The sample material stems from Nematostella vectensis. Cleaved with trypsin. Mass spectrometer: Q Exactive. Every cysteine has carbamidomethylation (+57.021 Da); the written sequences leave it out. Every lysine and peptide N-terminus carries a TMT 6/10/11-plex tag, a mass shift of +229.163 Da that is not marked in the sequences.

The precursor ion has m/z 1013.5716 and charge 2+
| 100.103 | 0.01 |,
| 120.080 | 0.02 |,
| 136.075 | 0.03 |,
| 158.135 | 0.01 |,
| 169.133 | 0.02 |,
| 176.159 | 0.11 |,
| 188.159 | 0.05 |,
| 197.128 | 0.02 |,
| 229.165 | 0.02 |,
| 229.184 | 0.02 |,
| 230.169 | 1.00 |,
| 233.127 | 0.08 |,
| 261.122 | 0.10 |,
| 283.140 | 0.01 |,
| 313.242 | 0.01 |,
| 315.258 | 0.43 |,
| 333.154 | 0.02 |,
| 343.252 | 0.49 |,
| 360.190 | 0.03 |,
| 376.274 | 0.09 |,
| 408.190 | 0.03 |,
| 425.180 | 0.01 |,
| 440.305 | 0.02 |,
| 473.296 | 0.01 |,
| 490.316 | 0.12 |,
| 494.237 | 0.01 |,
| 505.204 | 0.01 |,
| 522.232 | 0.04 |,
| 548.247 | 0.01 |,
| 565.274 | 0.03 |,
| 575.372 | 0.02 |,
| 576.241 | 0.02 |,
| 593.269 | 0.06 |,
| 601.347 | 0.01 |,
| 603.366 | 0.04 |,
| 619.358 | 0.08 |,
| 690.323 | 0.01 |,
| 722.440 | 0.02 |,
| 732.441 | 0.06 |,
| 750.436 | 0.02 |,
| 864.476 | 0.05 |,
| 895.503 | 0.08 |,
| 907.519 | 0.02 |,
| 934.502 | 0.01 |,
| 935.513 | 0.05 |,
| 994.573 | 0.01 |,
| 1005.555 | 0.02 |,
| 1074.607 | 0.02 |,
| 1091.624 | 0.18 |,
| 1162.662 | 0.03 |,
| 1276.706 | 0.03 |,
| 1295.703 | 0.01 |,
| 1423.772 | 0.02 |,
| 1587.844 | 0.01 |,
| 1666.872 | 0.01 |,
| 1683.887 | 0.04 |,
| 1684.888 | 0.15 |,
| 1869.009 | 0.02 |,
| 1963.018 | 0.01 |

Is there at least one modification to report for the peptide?
No modifications to list.

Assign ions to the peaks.
  376.274 y1
  490.316 y2
  619.358 y3
  732.441 y4
  895.503 y5
  994.573 y6
  1091.624 y7
  1162.662 y8
  1276.706 y9
  1423.772 y10
  1683.887 y12
  343.252 b1
  440.305 b2
  603.366 b3
  750.436 b4
  864.476 b5
  935.513 b6
  601.347 y3-18
  1074.607 y7-17
  1666.872 y12-17
  315.258 a1
  575.372 a3
  722.440 a4
  907.519 a6
  169.133 internal-PV-28
  197.128 internal-PV
  233.127 internal-PY-28
  261.122 internal-PY
  283.140 internal-NAP
  333.154 internal-FNA
  360.190 internal-PVY
  408.190 internal-PYF
  425.180 internal-YFN
  522.232 internal-PYFN
  593.269 internal-PYFNA
  690.323 internal-PYFNAP
  120.080 Imm-F
  136.075 Imm-Y
  230.169 whole tag

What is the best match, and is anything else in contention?
IPYFNAPVYLENK
Assignment confidence: 99%

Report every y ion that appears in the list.
y1, y2, y3, y4, y5, y6, y7, y8, y9, y10 and y12.